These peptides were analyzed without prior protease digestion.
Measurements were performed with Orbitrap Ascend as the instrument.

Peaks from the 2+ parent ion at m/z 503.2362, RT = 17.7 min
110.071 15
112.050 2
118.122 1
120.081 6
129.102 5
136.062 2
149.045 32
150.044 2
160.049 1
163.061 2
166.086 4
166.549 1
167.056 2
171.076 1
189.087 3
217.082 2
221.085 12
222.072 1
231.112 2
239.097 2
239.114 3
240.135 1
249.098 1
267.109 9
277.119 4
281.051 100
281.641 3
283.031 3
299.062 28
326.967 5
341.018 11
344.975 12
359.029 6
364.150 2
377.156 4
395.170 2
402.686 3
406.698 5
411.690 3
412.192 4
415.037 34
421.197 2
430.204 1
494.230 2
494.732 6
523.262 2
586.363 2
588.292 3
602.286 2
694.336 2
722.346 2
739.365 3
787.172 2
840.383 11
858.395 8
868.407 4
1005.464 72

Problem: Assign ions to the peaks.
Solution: 166.086 y1; 739.365 y6; 868.407 y7; 267.109 b2; 395.170 b3; 523.262 b4; 840.383 b7; 277.119 y2-H2O; 364.150 y3-H2O; 722.346 y6-NH3; 249.098 b2-H2O; 377.156 b3-H2O; 411.690 b7-H2O++; 239.114 a2; 494.230 prec-H2O++; 494.732 prec-NH3++; 1005.464 prec; 110.071 Imm-H; 120.081 Imm-F

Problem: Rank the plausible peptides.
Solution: HEQKTSEF
Estimated confidence: 99%
Also possible: none close

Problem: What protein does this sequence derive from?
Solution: Nesprin-2 (SYNE2, Q8WXH0), residues 1689 to 1696.